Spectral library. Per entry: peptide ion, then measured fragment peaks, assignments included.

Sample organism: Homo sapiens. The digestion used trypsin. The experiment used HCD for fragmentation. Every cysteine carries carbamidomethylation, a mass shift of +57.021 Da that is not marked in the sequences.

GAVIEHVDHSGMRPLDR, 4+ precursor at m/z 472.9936
101.072 41 a2
102.056 14 E immonium
110.072 100 H immonium
112.088 12 R-NH3 immonium
120.082 16
129.066 23 b2
129.103 45
133.044 6
136.077 7
143.118 7
147.113 13
158.093 5 y1-NH3
175.119 80 y1
183.114 7
185.165 30
209.140 15 HV-CO internal
221.104 7
228.135 5 b3
237.136 6 HV internal
246.127 7
249.099 30 EH-H2O internal
253.093 7 DH internal
267.109 15 EH internal
303.214 30
315.169 6
384.191 6
466.242 7 y8 2+
500.283 18 y4
510.912 18
511.249 24
516.916 5 y13 3+
525.766 14 y9-H2O 2+
534.775 57 y9 2+
554.615 5 y14 3+
592.289 42 y10 2+
641.818 47 y11 2+
697.372 14
710.846 8
774.870 6 y13 2+
914.446 6 y8-NH3
Match confidence: firm

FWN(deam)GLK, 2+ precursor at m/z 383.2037
120.083 100 F immonium
129.104 14 y1-H2O
130.067 3
130.088 13 y1-NH3
132.083 5
143.120 2
147.095 5
147.115 19 y1
159.094 9 W immonium
169.079 1
170.063 3
175.089 33
175.121 1
187.090 7
258.148 1
260.201 3 y2
261.142 2
282.185 1
285.092 2
286.144 2 N(deam)GL internal
289.137 1
302.118 4 WN(deam) internal
306.165 15 a2
317.223 32 y3
334.160 5 b2
342.113 3
359.141 11 WN(deam)G internal
409.192 1
414.243 3 y4-H2O
415.225 3 y4-NH3
427.204 1
432.252 32 y4
444.230 6
472.228 2 WN(deam)GL internal
600.319 2
601.312 3 y5-NH3
618.335 37 y5
Match confidence: firm

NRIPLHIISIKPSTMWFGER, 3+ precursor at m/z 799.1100
110.072 14 H immonium
129.103 19
175.120 7 y1
271.151 5 b2
296.195 3
352.223 18
366.220 71 b6 2+
384.236 5 b3
408.764 7
422.762 49 b7 2+
479.304 17 b8 2+
508.254 2 y4
513.815 54 b9-H2O 2+
522.821 17 b9 2+
566.378 6 a5
570.360 5 b10-H2O 2+
570.859 5 b10-H2O 2+ iso1
579.865 4
594.374 31 b5
619.805 4 y10 2+
620.304 5 y10 2+ iso1
643.404 5 b11 2+
694.331 5 y5
731.432 21 b6
737.393 5
793.763 4
816.524 4 a7
844.514 6 b7
957.598 8 b8
1013.445 7 y8
1026.622 4 b9-H2O
1092.488 4 y9-H2O
1093.492 5 y9-NH3
1110.505 100 y9
1129.736 8
1138.601 4
1157.714 4 b10
1238.594 14 y10
1438.715 9 y12
1552.821 4
Match confidence: firm

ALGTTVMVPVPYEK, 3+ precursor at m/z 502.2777
129.104 4 y1-H2O
136.077 1 Y immonium
157.135 13 a2
169.135 18 VP-CO internal
185.130 4 b2
197.130 8 VP internal
203.123 4 VM-CO internal
224.105 6
231.119 3 VM internal
233.130 11 PY-CO internal
240.137 4
242.116 3
254.152 3
258.147 11 y2-H2O
261.125 13 PY internal
268.642 3 y4 2+
276.157 12 y2
325.189 2 b4-H2O
341.185 3
366.703 9 y6 2+
390.168 19 PYE internal
408.180 5
426.237 4 b5-H2O
430.232 2
439.222 8 y3
507.298 8
515.325 3
518.266 3 y4-H2O
525.312 9 b6-H2O
536.276 100 y4
543.327 5
586.295 4 PVPYE internal
612.323 3
635.343 6 y5
638.337 5
656.348 9 b7-H2O
674.362 3 b7
732.398 48 y6
831.472 5 y7
962.511 3 y8
Match confidence: firm